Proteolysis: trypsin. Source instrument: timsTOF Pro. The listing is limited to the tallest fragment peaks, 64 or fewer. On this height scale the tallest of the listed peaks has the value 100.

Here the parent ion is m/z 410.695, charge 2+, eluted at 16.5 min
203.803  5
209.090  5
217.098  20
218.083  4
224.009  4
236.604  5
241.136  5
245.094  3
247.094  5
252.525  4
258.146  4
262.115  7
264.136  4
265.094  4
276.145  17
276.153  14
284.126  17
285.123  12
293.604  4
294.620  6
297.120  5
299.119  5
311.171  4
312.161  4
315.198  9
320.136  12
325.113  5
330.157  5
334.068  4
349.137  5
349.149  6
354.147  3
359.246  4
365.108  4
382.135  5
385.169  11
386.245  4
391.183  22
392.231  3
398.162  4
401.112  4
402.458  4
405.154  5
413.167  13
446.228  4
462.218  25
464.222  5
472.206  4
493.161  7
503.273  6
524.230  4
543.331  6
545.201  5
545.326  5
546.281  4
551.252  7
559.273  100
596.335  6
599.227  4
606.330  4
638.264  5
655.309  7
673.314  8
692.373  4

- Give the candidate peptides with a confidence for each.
  #1 FNPADEK - 99%

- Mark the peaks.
  245.09 [b(2)-17]; 258.15 [y(2)-18]; 262.12 [b(2)]; 276.15 [y(2)]; 284.13 [internal PAD]; 391.18 [y(3)]; 413.17 [internal PADE]; 462.22 [y(4)]; 559.27 [y(5)]; 655.31 [y(6)-18]; 673.31 [y(6)]

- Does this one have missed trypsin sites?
  None present.